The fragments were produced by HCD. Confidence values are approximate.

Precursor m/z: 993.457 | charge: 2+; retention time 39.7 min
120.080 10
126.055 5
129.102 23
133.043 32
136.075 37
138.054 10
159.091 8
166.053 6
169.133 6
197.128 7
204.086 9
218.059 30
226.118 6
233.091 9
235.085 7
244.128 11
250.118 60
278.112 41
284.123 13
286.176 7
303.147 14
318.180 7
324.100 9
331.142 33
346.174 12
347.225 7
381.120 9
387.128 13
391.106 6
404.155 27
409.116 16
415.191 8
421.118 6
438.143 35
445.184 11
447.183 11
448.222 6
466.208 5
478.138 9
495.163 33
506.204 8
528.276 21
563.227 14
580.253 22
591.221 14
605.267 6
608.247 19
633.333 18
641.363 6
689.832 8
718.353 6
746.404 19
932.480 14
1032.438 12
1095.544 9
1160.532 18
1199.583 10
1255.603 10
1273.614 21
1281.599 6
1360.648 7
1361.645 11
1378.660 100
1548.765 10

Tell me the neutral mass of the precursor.
1984.899 Da, from (m/z − 1.00728) × 2.

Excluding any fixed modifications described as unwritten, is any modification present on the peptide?
Yes. On the peptide: carbamidomethylation on C3.

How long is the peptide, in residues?
Residue count: 17.

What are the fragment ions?
1378.66: y12, 250.12: a2, 278.11: b2, 136.08: immonium Y, 438.14: b3, 495.16: b4, 331.14: internal C(cam)GL, 133.04: immonium C(cam), 218.06: internal C(cam)G, 580.25: a5, 746.40: y7, 608.25: b5, 591.22: b5-NH3, 932.48: y8, 284.12: internal PGE, 447.18: internal PGEY, 244.13: internal DK, 1361.65: y12-H2O isotope, 1548.77: y14, 381.12: internal YC(cam)G, 1095.54: y9, 478.14: b4-NH3, 324.10: internal YC(cam), 159.09: immonium W, 689.83: y12++, 415.19: internal GNDK, 1360.65: y12-H2O, 347.23: y3, 1281.60: y11, 421.12: b3-NH3

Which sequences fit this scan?
NYC(cam)GLPGEYWLGNDKIS
Probability correct: 99%
Alternative assignments: none

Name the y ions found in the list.
y3, y7, y8, y9, y11, y12 and y14.

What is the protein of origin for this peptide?
Fibrinogen beta chain (FGB, P02675), residues 314 to 330.

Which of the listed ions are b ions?
b2, b3, b4 and b5.